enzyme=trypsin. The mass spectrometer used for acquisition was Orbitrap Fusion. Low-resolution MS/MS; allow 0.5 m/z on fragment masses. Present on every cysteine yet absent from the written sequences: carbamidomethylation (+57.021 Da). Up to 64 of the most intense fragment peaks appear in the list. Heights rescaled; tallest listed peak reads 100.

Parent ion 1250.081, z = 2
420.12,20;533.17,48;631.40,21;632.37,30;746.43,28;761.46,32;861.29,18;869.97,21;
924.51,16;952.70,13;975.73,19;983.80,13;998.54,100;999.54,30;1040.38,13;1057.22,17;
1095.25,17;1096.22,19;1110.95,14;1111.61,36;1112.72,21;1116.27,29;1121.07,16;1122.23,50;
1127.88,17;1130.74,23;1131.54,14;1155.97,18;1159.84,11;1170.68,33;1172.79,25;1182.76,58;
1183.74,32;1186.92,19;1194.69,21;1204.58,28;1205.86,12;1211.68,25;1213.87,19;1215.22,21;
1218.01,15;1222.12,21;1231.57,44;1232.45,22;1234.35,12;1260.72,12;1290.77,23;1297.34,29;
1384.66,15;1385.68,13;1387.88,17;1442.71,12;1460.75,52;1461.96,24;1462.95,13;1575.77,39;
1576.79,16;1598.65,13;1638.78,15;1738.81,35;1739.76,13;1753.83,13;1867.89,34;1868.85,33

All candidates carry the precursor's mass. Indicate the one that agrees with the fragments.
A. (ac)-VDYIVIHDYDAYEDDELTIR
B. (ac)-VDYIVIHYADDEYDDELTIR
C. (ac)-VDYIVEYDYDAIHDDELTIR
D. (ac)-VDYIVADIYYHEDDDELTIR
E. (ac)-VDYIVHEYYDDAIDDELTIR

C - (ac)-VDYIVEYDYDAIHDDELTIR. Ion matches (b and y): 14 for A, 16 for B, 22 for C, 14 for D and 14 for E.

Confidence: very strong
Interpreted peaks: b3 at 420.12 | b4 at 533.17 | y5 at 631.40 | b5 at 632.37 | y6 at 746.43 | b6 at 761.46 | y14^2+ at 869.97 | b7 at 924.51 | y8 at 998.54 | y8 iso1 at 999.54 | y9 at 1111.61 | y9 iso1 at 1112.72 | y18^2+ at 1122.23 | y19-H2O^2+ at 1170.68 | y10 at 1182.76 | y10 iso1 at 1183.74 | y12-H2O at 1442.71 | y12 at 1460.75 | y13 at 1575.77 | y13 iso1 at 1576.79 | b13 at 1638.78 | y14 at 1738.81 | y14 iso1 at 1739.76 | b14 at 1753.83 | y15 at 1867.89